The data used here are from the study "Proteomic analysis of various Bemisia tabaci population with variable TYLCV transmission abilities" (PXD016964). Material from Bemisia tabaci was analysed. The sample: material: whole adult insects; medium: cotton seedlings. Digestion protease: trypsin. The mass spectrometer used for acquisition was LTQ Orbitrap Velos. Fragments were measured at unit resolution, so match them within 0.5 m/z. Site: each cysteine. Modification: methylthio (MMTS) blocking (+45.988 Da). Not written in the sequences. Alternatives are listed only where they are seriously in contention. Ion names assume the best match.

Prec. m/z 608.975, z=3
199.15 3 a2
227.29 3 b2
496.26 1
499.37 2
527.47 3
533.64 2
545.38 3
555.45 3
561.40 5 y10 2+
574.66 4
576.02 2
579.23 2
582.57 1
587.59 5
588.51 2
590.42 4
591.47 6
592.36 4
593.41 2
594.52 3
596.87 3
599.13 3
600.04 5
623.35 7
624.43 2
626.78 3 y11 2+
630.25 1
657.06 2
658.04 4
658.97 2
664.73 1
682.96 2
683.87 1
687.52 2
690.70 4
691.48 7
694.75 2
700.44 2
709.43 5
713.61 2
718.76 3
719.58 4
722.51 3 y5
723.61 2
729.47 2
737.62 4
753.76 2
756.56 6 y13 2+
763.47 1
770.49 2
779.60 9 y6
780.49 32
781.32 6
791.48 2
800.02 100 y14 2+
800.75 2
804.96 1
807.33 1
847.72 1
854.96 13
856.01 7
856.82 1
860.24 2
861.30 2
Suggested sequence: LISMQMGGDLGEVYRR - secure, 99%
Modifications: none
Formula: C77H129N23O24S2
Matched intensity: 40%
Bonds covered: 6 of 15
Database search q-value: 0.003
Observed mass: 1823.903 Da
Order not shown by the fragments: M4-Q5, G7-L10, E12-R16